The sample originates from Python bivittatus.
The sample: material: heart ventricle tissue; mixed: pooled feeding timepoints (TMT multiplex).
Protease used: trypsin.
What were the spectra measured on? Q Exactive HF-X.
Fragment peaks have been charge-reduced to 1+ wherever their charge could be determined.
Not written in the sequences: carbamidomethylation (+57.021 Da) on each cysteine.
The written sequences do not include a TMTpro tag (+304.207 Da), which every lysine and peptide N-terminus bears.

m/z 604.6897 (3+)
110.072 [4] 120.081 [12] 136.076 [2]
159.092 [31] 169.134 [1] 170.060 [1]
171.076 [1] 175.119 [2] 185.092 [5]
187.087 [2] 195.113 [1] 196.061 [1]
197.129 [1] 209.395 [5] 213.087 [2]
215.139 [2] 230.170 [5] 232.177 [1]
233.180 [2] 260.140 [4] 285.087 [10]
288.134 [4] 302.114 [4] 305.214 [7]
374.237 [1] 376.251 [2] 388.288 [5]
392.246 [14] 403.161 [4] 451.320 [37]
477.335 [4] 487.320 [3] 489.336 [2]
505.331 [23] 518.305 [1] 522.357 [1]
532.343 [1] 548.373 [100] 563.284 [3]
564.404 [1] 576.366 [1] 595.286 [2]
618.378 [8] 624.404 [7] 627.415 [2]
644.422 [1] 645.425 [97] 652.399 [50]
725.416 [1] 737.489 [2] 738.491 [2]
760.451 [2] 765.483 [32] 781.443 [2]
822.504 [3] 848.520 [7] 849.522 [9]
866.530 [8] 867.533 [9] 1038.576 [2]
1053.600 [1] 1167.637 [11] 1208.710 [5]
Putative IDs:
* SIFLTWDPPK, 99%
Mods: only the fixed ones; Calculated monoisotopic mass: 1811.0479 Da; Error: -0.3 ppm; Share of listed intensity explained: 83%; Protein: Titin (TTN, A0A9F5I8Y1); Protein positions: 12895-12904; Taxon: Python bivittatus
Ions assigned: {"120.081": "Imm-F", "159.092": "Imm-W", "185.092": "DP-CO internal", "195.113": "PP internal", "197.129": "LT-H2O internal", "213.087": "DP internal", "215.139": "LT internal", "260.140": "TW-CO internal", "288.134": "TW internal", "302.114": "WD internal", "305.214": "tag ion", "392.246": "b1", "403.161": "TWD internal", "451.320": "y1", "477.335": "a2", "487.320": "b2-H2O", "505.331": "b2", "548.373": "y2", "624.404": "a3", "627.415": "y3-H2O", "645.425": "y3", "652.399": "b3", "737.489": "a4", "760.451": "y4", "765.483": "b4", "848.520": "b5-H2O", "866.530": "b5", "1167.637": "b7"}